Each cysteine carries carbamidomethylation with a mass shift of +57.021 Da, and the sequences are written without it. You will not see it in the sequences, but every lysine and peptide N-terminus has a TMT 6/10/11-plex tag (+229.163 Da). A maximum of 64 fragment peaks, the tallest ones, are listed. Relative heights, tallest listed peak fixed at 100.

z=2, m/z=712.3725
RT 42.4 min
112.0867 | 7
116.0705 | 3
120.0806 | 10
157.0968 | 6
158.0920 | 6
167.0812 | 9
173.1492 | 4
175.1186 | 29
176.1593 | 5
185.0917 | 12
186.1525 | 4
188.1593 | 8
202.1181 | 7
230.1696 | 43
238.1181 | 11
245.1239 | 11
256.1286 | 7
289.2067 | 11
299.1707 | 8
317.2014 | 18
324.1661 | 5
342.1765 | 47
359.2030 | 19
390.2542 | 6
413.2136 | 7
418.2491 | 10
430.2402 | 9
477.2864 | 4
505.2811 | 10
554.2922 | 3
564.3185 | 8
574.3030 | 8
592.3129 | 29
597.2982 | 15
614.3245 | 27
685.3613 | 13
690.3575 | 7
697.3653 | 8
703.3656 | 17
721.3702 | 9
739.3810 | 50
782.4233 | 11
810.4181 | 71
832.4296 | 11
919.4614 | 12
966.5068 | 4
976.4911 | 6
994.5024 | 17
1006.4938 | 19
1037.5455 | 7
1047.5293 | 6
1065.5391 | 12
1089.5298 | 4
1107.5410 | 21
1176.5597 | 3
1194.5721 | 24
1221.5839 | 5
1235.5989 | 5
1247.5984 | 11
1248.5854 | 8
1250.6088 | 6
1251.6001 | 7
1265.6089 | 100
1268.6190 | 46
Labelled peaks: b6 = 810.4181, b5 = 739.3810, y3-NH3 = 342.1765, intact tag = 230.1696, b4 = 592.3129, y1 = 175.1186, y6 = 614.3245, y11 = 1107.5410, y10 = 1006.4938, y3 = 359.2030, b1 = 317.2014, b8 = 994.5024, parent-H2O++ = 703.3656, y6-NH3 = 597.2982, y7 = 685.3613, y9 = 919.4614, internal PS = 185.0917, b9 = 1065.5391, a6 = 782.4233, internal APS-H2O = 238.1181, y2-NH3 = 245.1239, a1 = 289.2067, y8 = 832.4296, b2 = 418.2491, imm(F) = 120.0806, b3 = 505.2811, internal PS-H2O = 167.0812, y4 = 430.2402, b5-H2O = 721.3702, a4 = 564.3185, b4-H2O = 574.3030, y4-NH3 = 413.2136, a9 = 1037.5455, internal APS = 256.1286, imm(R-NH3) = 112.0867, y1-NH3 = 158.0920, internal PS-CO = 157.0968, b9-H2O = 1047.5293, a2 = 390.2542, b8-H2O = 976.4911, a3 = 477.2864, y11-H2O = 1089.5298, a8 = 966.5068
Shortlist: {"STSSFAPSAPSR": 0.99}
Mods: only the fixed ones
Molecular formula: C58[13C]4H99N16[15N]O21
Calculated mass: 1422.7306 Da
Error: -0.1 ppm
Matched intensity: 71%
Backbone bonds with an ion: 9 of 11
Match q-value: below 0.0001
Source protein: LD19715p (TwdlF, Q9VMZ5)
Organism: Drosophila melanogaster
Observed mass: 1422.730 Da
Residues the ladder does not order: P7-S8, P10-S11

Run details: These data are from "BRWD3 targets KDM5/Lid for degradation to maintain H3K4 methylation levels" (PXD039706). Organism(s): Drosophila melanogaster. Recorded for this sample: material: embryos; time: 18-24 h after egg laying; extract: anti-HA immunoprecipitation; mixed conditions: BRWD3-HA IP and Oregon-R control IP, 3 replicates each. Digestion of the proteins employed trypsin. Mass spectrometer: Orbitrap Fusion. Fragmentation method: HCD.